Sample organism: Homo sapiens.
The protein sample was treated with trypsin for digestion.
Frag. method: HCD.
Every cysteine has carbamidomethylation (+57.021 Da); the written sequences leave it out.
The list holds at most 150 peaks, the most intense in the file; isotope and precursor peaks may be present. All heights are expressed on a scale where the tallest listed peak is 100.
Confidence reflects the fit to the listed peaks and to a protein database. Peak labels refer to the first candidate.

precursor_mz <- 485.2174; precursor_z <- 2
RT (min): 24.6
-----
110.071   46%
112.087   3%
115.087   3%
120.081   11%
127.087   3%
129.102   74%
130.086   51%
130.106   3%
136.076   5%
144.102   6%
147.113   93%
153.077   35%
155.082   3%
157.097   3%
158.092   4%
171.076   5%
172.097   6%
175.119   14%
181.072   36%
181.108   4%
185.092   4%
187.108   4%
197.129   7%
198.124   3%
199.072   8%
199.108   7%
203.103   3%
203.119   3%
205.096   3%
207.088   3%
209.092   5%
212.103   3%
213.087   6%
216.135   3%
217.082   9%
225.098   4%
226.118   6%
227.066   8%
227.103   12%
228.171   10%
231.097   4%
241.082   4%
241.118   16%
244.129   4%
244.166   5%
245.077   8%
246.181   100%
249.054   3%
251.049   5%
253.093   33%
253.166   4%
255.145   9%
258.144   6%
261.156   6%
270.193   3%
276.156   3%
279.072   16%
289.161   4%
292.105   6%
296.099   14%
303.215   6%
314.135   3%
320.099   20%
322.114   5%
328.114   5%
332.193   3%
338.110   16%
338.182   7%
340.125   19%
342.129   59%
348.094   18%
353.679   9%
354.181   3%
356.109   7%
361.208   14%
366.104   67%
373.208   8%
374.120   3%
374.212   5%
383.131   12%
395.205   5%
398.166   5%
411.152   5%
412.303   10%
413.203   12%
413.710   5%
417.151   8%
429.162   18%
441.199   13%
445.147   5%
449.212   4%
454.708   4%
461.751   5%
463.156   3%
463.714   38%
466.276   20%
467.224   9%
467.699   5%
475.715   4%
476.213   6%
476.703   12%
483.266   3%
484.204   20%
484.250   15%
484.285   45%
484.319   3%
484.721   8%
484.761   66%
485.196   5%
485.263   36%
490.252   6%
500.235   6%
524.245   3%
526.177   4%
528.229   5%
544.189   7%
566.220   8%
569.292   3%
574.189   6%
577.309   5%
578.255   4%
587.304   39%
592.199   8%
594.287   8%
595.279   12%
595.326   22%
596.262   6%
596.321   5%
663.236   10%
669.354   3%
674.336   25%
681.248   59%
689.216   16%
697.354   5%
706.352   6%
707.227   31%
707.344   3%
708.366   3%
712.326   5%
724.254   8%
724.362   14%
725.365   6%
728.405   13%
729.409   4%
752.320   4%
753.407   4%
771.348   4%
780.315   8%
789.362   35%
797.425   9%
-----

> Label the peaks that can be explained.
147.11 = y1 +K | 246.18 = y2 +V | 361.21 = y3 +D | 490.25 = y4 +E | 587.30 = y5 +P | 674.34 = y6 +S | 789.36 = y7 +D | 181.07 = b1 +[Carbamyl]-H | 296.10 = b2 +D | 383.13 = b3 +S | 724.25 = b6 +PED | 129.10 = y1-H2O | 130.09 = y1-NH3 | 228.17 = y2-H2O | 569.29 = y5-H2O | 771.35 = y7-H2O | 153.08 = a1 | 476.21 = parent-H2O++ | 476.70 = parent-NH3++ | 314.14 = internal-SPE | 342.13 = internal-PED | 429.16 = internal-DSPE | 441.20 = internal-PEDV | 110.07 = immonium H | 130.11 = y1-H2O isotope

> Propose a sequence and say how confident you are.
- [Carbamyl]-HDSPEDVK (99%)